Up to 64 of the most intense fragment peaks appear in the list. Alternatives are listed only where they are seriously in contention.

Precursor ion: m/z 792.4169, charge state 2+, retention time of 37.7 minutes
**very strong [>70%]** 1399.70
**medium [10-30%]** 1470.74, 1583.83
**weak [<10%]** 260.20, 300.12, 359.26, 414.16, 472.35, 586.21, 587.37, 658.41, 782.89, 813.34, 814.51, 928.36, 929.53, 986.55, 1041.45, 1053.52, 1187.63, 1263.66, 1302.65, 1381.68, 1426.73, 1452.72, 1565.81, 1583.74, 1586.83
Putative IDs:
1. IAPDSNGDGVADLVLK: 0.99
Modified residues: none; Formula: C68H114N18O25; Calculated monoisotopic mass: 1582.8203 Da; Matched intensity: 91%; Species: Caulobacter vibrioides; Observed mass: 1582.819 Da; Specificity: one end was not made by the enzyme; Order taken from the database: S5-N6, G9-V10, L15-K16
Interpreted peaks: y14+ 1399.70; parent+ 1583.83; y15+ 1470.74; y14-H2O+ 1381.68; y6+ 658.41; y8+ 814.51; int. PDSNGD 586.21; y4+ 472.35; y12+ 1187.63; y10+ 986.55; y2+ 260.20; int. PDS 300.12; y13+ 1302.65; y15-H2O+ 1452.72; int. PDSN 414.16; y5+ 587.37; y9+ 929.53; y3+ 359.26

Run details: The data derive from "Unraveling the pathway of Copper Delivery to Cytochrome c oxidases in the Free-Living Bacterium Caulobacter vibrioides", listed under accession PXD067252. Organism(s): Caulobacter vibrioides NA1000. Experimental condition: strain: NA1000; material: whole cells. The digesting enzyme was trypsin. MS/MS acquired on timsTOF Pro.